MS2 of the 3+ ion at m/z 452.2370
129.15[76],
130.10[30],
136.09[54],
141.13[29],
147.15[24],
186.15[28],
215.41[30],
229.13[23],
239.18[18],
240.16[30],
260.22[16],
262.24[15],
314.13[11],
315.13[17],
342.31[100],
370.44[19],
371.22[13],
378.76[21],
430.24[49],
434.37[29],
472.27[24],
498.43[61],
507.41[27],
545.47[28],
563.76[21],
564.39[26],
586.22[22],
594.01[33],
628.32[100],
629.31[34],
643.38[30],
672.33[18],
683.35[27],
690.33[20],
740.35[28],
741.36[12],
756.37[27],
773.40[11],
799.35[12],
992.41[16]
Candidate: (ac)-GEIEQKPTPASR
Estimated confidence: 0.99
Mods: acetylation on the N-terminus; Chemical formula: C57H95N17O21; Precursor mass error: +0.2 ppm; Share of listed intensity explained: 39%; Protein match: FERM, ARHGEF and pleckstrin domain-containing protein 1 (Farp1, F8VPU2); Order not shown by the fragments: G1-E2, E4-Q5, K6-T8, P9-A10, S11-R12
Labelled peaks: 342.31 = b(3), 628.32 = y(6) or y(11)^2+, 498.43 = y(9)-18^2+, 430.24 = y(4), 756.37 = y(7), 507.41 = y(9)^2+, 229.13 = b(2), 563.76 = y(10)^2+, 378.76 = y(7)^2+, 315.13 = y(3)-18 or y(6)^2+, 262.24 = y(2), 314.13 = a(3)

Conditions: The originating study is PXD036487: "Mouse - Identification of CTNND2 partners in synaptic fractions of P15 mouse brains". Species: Mus musculus. Sample conditions: strain: Swiss; material: brain synaptic membrane fraction; time: postnatal day 15. The protein sample was treated with trypsin for digestion. Which instrument and fragmentation? Orbitrap Fusion and HCD. Fragment m/z values are accurate only to about 0.5.